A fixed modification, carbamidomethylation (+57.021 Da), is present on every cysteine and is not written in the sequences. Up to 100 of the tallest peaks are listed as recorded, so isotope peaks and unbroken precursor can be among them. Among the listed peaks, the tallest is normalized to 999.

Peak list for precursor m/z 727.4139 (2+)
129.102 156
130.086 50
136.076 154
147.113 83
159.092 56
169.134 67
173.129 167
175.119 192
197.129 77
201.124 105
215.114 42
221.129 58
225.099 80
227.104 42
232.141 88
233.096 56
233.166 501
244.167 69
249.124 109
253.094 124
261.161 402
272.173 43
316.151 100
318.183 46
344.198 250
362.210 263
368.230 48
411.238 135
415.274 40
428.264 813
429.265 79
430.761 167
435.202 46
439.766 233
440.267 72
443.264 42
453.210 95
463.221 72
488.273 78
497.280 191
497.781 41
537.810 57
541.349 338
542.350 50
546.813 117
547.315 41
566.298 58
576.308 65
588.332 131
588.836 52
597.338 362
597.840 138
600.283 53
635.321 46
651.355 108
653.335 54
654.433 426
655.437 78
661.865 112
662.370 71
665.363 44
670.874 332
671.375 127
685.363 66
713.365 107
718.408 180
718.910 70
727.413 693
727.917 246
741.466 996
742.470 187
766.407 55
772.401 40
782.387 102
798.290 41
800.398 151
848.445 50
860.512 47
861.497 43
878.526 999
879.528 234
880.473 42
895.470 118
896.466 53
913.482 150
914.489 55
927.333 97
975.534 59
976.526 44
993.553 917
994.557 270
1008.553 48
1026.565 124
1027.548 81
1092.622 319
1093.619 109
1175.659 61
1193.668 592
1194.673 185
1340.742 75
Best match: IFTVDHSLLPVGR
Probability correct: 0.99
Modified residues: none; Precursor mass error: +3.0 ppm; Share of listed intensity explained: 89%; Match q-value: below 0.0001; Protein: Complement C3 (C3, A0A6J2C6Z1); Organism: Zalophus californianus; Observed mass: 1452.813 Da; Stretches of unproven order: P10-V11
Ions assigned: {"169.134": "internal-PV-CO", "173.129": "internal-TV-CO", "175.119": "y1", "197.129": "internal-PV", "201.124": "internal-TV", "215.114": "y2-NH3", "221.129": "internal-FT-CO", "225.099": "internal-HS", "232.141": "y2", "233.166": "a2", "249.124": "internal-FT", "253.094": "internal-DH", "261.161": "b2", "316.151": "internal-TVD", "344.198": "b3-H2O", "362.210": "b3", "411.238": "y4-NH3", "428.264": "y4", "429.265": "y4+i", "430.761": "y8-H2O^2", "439.766": "y8^2", "440.267": "y8^2+i", "443.264": "b4-H2O", "453.210": "internal-TVDH", "463.221": "internal-FTVD", "488.273": "y9-H2O^2", "497.280": "y9^2", "497.781": "y9^2+i", "537.810": "y10-H2O^2", "541.349": "y5", "542.350": "y5+i", "546.813": "y10^2", "547.315": "y10^2+i", "576.308": "b5", "588.332": "y11-H2O^2", "588.836": "y11-H2O^2+i", "597.338": "y11^2", "597.840": "y11^2+i", "654.433": "y6", "655.437": "y6+i", "661.865": "y12-H2O^2", "662.370": "y12-H2O^2+i", "670.874": "y12^2", "671.375": "y12^2+i", "713.365": "b6", "718.408": "parent-H2O^2", "718.910": "parent-H2O^2+i", "727.413": "parent^2", "727.917": "parent^2+i", "741.466": "y7", "742.470": "y7+i", "772.401": "a7", "782.387": "b7-H2O", "800.398": "b7", "860.512": "y8-H2O", "861.497": "y8-NH3", "878.526": "y8", "879.528": "y8+i", "895.470": "b8-H2O", "896.466": "b8-H2O+i", "913.482": "b8", "914.489": "b8+i", "975.534": "y9-H2O", "993.553": "y9", "994.557": "y9+i", "1008.553": "b9-H2O", "1026.565": "b9", "1092.622": "y10", "1093.619": "y10+i", "1175.659": "y11-H2O", "1193.668": "y11", "1194.673": "y11+i", "1340.742": "y12"}

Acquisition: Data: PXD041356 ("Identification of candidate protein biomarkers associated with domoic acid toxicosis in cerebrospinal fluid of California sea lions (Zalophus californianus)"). Species of origin: Zalophus californianus. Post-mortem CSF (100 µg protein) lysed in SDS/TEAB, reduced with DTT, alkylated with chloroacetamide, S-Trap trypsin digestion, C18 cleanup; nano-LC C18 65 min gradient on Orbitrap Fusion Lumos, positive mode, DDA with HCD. Conditions of this sample: material: cerebrospinal fluid; setting: stranded animals in rehabilitation, collected post-mortem. Cleavage enzyme: trypsin. Acquired on Orbitrap Fusion Lumos.